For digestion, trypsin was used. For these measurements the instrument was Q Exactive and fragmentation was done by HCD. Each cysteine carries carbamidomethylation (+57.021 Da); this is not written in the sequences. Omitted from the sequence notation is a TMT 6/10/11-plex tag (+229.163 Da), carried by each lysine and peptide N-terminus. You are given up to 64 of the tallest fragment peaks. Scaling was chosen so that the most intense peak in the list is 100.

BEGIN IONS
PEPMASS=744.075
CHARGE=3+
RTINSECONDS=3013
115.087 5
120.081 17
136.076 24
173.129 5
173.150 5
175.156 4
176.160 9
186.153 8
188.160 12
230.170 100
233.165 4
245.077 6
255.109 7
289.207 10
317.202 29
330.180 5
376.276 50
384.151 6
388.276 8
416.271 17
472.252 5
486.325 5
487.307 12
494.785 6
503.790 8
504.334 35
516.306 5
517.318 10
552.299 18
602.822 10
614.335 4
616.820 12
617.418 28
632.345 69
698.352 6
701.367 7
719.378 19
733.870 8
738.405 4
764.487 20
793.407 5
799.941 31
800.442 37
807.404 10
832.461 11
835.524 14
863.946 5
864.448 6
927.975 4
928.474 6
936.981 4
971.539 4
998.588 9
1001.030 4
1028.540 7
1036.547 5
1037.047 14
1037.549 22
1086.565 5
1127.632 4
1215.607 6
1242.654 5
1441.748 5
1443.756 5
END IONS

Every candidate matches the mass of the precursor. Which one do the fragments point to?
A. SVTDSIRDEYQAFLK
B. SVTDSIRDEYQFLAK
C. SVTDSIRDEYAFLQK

C
A count of matched b and y ions gives 17 for A, 17 for B and 23 for C.

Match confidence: 0.99
Peak identities:
F immonium	120.081
Y immonium	136.076
intact tag	230.170
DE internal	245.077
a1	289.207
b1	317.202
y1	376.276
a2	388.276
b2	416.271
DSIR internal	472.252
y2-H2O	486.325
y2-NH3	487.307
b7++	494.785
y2	504.334
b3	517.318
b8++	552.299
b4-H2O	614.335
b9++	616.820
y3	617.418
b4	632.345
b10++	698.352
b5-H2O	701.367
b5	719.378
b11++	733.870
parent-NH3+++	738.405
y4	764.487
y11++	799.941
y11++ iso1	800.442
b12++	807.404
b6	832.461
y5	835.524
b13++	863.946
b13++ iso1	864.448
b14++	927.975
b14++ iso1	928.474
b7-NH3	971.539
y6	998.588
b8-NH3	1086.565
y7	1127.632
b9-NH3	1215.607
y8	1242.654